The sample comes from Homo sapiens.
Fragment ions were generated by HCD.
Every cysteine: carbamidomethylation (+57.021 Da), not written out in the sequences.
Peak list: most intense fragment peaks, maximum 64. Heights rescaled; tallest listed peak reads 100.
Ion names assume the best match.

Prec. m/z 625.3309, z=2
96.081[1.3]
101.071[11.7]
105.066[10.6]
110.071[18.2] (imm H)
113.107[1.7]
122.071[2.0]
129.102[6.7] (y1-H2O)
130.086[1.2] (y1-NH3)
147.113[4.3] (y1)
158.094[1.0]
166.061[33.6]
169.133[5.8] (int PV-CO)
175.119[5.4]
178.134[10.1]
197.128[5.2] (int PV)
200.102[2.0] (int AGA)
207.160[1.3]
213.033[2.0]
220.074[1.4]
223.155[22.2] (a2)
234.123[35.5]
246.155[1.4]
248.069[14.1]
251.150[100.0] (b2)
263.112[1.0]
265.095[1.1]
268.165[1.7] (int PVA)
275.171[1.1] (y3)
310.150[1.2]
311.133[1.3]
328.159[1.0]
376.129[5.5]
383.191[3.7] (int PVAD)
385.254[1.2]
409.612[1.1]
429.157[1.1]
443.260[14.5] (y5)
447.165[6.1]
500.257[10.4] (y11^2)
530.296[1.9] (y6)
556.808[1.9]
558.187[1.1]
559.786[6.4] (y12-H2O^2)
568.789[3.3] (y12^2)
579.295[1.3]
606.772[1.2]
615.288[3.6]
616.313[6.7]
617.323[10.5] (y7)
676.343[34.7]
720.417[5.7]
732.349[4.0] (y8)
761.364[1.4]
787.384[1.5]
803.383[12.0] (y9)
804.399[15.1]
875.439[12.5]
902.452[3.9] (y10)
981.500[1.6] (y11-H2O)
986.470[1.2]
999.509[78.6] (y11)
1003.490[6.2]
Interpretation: LHPVADSSPAGAK
Confidence: 99%
Lower-ranked matches: none found
Modifications: none; Formula: C54H88N16O18; Mass error: +0.8 ppm; Bonds covered: 10 of 12; Protein match: BPTF-associated chromatin complex component 1 (BACC1, Q8IXM2); Location: 29-41; Measured neutral mass: 1248.647 Da